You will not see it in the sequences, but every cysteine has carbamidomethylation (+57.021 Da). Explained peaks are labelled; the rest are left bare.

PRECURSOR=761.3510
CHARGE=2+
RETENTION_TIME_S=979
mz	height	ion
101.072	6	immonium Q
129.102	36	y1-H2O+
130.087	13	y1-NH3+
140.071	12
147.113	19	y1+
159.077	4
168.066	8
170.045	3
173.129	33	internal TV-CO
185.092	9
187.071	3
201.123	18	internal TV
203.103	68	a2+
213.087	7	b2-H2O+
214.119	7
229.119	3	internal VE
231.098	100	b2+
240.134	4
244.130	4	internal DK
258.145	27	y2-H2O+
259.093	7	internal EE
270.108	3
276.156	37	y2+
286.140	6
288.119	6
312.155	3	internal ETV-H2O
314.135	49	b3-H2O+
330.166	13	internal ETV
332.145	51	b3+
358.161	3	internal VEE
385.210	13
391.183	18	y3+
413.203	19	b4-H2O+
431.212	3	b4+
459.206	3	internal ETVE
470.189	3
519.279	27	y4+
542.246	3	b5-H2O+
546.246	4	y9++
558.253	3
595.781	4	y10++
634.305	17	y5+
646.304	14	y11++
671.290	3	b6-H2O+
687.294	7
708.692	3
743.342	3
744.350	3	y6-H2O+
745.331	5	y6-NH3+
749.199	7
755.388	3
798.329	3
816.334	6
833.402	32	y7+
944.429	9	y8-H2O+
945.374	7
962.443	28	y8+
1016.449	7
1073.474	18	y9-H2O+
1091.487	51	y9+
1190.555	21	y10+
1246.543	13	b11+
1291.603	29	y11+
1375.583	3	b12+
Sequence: TETVEEAQDKDEK
Confidence in the match: confident
Mods: none | Elemental formula: C61H100N16O29 | Share of listed intensity explained: 86% | Cleavages seen: 10 of 12 | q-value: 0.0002 | Stretches of unproven order: T1-E2, A7-Q8

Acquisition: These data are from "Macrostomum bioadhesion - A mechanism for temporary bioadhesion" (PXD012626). The sample derives from Macrostomum lignano. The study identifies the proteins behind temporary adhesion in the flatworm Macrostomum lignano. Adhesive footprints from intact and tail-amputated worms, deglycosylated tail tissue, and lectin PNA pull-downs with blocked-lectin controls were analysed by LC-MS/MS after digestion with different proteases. Recorded for this sample: strain: DV1; material: tail tissue; extract: deglycosylated. Enzyme used for proteolysis: trypsin. Recorded with HCD fragmentation (instrument: Q Exactive).